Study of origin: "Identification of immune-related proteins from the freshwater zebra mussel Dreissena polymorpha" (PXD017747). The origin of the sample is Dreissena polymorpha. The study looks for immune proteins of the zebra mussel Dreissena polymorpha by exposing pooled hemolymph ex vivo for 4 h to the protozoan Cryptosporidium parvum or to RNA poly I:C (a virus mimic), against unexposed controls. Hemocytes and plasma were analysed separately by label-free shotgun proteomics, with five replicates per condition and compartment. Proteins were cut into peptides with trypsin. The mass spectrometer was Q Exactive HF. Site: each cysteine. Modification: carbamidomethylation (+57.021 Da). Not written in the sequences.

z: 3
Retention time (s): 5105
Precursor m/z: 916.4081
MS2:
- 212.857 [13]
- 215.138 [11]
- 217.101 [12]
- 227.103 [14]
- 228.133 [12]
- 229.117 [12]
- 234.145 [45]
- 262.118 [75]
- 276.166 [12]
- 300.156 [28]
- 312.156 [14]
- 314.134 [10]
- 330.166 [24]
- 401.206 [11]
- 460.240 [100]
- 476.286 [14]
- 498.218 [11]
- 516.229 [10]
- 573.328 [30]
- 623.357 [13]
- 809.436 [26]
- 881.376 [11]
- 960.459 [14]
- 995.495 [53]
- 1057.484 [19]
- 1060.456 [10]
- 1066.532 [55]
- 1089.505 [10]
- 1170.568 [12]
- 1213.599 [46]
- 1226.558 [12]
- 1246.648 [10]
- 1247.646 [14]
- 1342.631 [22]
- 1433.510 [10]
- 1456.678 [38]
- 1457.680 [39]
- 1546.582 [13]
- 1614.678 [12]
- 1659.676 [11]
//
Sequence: DALTDLLDEFGTDDHEGQSDLPESK (90%)
Chemical formula: C115H175N29O49
Theoretical neutral mass: 2746.2093 Da
Precursor mass error: -2.5 ppm
Matched intensity: 38%
Bonds covered: 11 of 24
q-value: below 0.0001
From protein: Pur-alpha (DPMN_006504, A0A9D4MUA2)
Protein positions: 162-186
Stretches of unproven order: D1-L3, L6-E9, G11-D14, G17-D20, P22-E23, S24-K25
Peak labels: 234.145 (y2 +SK); 460.240 (y4 +PE); 573.328 (y5 +L); 960.459 (y9); 1089.505 (y10 +E); 1226.558 (y11 +H); 1614.678 (y15); 881.376 (y16++ +F); 300.156 (b3 +DAL); 401.206 (b4 +T); 516.229 (b5 +D); 498.218 (b5-H2O); 312.156 (int LTD-H2O); 314.134 (int PES); 330.166 (int LTD)